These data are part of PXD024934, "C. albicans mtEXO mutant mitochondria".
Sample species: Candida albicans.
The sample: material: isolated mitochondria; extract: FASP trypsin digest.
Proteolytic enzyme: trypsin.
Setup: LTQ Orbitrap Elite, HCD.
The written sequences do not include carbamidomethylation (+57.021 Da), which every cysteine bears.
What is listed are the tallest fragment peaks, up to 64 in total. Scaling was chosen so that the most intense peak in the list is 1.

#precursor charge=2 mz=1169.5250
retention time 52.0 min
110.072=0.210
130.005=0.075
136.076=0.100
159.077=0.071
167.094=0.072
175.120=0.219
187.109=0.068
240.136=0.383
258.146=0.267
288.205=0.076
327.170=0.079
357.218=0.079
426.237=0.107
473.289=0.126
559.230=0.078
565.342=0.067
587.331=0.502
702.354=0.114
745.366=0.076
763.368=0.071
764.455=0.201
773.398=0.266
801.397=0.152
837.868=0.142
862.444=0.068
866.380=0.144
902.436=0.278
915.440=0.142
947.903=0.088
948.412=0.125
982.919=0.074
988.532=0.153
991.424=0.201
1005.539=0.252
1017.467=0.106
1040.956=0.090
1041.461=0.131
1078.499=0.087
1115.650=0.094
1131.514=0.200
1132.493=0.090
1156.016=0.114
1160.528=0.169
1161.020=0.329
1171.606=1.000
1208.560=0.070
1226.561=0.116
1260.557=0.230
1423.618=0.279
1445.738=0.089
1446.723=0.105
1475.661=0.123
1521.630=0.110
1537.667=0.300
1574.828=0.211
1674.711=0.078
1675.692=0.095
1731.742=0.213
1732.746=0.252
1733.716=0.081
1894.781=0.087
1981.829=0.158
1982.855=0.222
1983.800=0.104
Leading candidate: ASVVSYGHNYENDEADNGQIR
Estimated confidence: 99%
Could also be: -
Modified residues: none; Molecular formula: C97H144N30O38; Calculated mass: 2337.0258 Da; Share of listed intensity explained: 64%; Backbone bonds with an ion: 18 of 20; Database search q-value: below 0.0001; Taxon: Candida albicans; Neutral mass: 2337.035 Da
Marked peaks: 175.120 y1 | 288.205 y2 | 473.289 y4 | 587.331 y5 | 702.354 y6 | 773.398 y7 | 902.436 y8 | 1017.467 y9 | 1131.514 y10 | 1260.557 y11 | 1423.618 y12 | 1537.667 y13 | 1674.711 y14 | 837.868 y14^2+ | 1731.742 y15 | 866.380 y15^2+ | 1894.781 y16 | 947.903 y16^2+ | 1981.829 y17 | 991.424 y17^2+ | 1040.956 y18^2+ | 159.077 b2 | 258.146 b3 | 357.218 b4 | 801.397 b8 | 915.440 b9 | 1078.499 b10 | 982.919 y17-NH3^2+ | 240.136 b3-H2O | 426.237 b5-H2O | 1733.716 b16-H2O | 1160.528 precursor-H2O^2+ | 1161.020 precursor-NH3^2+ | 187.109 internal-SV | 110.072 immonium H | 136.076 immonium Y | 948.412 y16^2+ isotope | 1041.461 y18^2+ isotope | 1732.746 y15 isotope